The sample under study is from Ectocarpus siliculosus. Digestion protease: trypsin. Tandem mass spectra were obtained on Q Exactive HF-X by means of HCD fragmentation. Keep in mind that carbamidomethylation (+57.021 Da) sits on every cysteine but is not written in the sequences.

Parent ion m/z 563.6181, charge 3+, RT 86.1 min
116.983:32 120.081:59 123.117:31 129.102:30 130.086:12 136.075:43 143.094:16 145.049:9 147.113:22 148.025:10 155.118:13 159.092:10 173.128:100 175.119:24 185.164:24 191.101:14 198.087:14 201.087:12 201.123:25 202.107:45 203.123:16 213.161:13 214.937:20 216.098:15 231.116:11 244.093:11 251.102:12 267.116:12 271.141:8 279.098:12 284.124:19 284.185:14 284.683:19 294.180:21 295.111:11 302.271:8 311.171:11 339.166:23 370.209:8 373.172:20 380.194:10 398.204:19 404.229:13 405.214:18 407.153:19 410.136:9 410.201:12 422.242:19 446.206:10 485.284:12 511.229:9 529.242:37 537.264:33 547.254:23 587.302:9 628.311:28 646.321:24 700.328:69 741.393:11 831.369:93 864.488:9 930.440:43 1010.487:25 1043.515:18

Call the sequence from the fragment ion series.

The 3+ precursor ion, m/z 563.6181, has neutral mass 1687.832 Da.

y fragments, read from the C-terminus, starting with one water and one proton (19.018):
y1 147.113: +128.095 = K
y2 294.180: +147.067 = F
y3 422.242: +128.062 = Q
y4 537.264: +115.022 = D
y5 700.328: +163.064 = Y
y6 831.369: +131.041 = M
y7 930.440: +99.071 = V
y8 1043.515: +113.075 = L/I
What is left from the last y ion to MH+: 645.32 = a gap, left open

The b-ion series, read from the N-terminus, with a start of 1.007 (one proton):
b2 201.123: +200.116 = a gap that could be L/I + S, or T + V
b(n) 547.254: +346.131 = a gap, left open
b(n) 646.321: +99.067 = V

From these steps alone: <200.116><346.131>VLVMYDQFK. Mass does not tell L from I, so L stands for either.

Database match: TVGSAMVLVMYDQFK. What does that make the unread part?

TV accounts for the 200.116 gap (calc. 200.116).
GSAM accounts for the 346.131 gap (calc. 346.131).
The peptide's calculated mass is 1687.831 Da.

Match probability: 0.99
Ion assignments:
mz,ion
173.128,a2
831.369,y6
700.328,y5
120.081,immonium F
136.075,immonium Y
930.440,y7
529.242,b6-H2O
537.264,y4
129.102,y1-H2O
628.311,b7-H2O
201.123,b2
185.164,int(VL-CO)
646.321,b7
547.254,b6
147.113,y1
294.180,y2
407.153,int(YDQ)
422.242,y3
398.204,b5-H2O
1043.515,y8
405.214,y3-NH3
216.098,int(GSA)
198.087,int(GSA-H2O)
404.229,y3-H2O
213.161,int(VL)
267.116,int(MY-CO)
130.086,y1-NH3
251.102,int(YD-CO)
279.098,int(YD)
231.116,int(MV)
741.393,b8-H2O
244.093,int(DQ)
295.111,int(MY)
410.136,int(MYD)